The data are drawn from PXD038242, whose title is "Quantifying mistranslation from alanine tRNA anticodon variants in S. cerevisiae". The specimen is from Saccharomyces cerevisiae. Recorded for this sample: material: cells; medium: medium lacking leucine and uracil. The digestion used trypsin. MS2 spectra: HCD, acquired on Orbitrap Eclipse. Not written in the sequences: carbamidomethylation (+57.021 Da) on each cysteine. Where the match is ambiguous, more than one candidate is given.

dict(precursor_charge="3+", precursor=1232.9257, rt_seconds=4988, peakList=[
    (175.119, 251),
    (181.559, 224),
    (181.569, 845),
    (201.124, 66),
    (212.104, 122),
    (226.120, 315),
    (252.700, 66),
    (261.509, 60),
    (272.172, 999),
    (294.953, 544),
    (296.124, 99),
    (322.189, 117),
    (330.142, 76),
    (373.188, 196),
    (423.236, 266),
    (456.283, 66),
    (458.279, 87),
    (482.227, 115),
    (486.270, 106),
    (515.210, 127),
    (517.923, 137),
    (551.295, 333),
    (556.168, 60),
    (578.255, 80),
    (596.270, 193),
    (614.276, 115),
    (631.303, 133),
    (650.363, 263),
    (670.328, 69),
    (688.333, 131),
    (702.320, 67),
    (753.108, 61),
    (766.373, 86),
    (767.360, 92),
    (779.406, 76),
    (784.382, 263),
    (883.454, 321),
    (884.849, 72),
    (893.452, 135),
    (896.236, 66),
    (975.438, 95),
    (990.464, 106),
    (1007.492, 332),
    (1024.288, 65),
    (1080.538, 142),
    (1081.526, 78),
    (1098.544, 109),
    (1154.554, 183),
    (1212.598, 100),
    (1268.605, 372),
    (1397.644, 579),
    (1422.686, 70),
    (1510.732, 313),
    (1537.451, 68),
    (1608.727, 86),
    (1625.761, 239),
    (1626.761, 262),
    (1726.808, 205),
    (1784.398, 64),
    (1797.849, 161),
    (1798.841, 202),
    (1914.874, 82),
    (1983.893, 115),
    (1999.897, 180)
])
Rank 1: NPSESVK[+42.0106]VGSANPQFLSDATDIENFNNEVQTFR
Assignment confidence: confident
Modified residues: acetylation on K7; Formula: C159H242N44O58; Mass error: +5.8 ppm; Matched intensity: 63%; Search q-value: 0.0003; Source protein: Zinc finger chaperone ZPR1 (ZPR1, P53303); Location: 260-292; Neutral mass: 3695.755 Da
Labelled peaks: 175.119 is y1, 322.189 is y2, 423.236 is y3, 551.295 is y4, 650.363 is y5, 779.406 is y6, 893.452 is y7, 1007.492 is y8, 1154.554 is y9, 1268.605 is y10, 1397.644 is y11, 1510.732 is y12, 1625.761 is y13, 1726.808 is y14, 1797.849 is y15, 1999.897 is y17, 212.104 is b2, 515.210 is b5, 614.276 is b6, 784.382 is b7, 883.454 is b8, 1098.544 is b11, 1212.598 is b12, 990.464 is y8-NH3, 1608.727 is y13-NH3, 596.270 is b6-H2O, 766.373 is b7-H2O, 767.360 is b7-NH3, 1080.538 is b11-H2O, 1081.526 is b11-NH3, 201.124 is int(LS), 226.120 is int(PQ), 330.142 is int(GSAN), 373.188 is int(PQF), 456.283 is int(SVK[+42.0106]V), 486.270 is int(PQFL), 688.333 is int(PQFLSD), 1626.761 is y13 M+1, 1798.841 is y15 M+1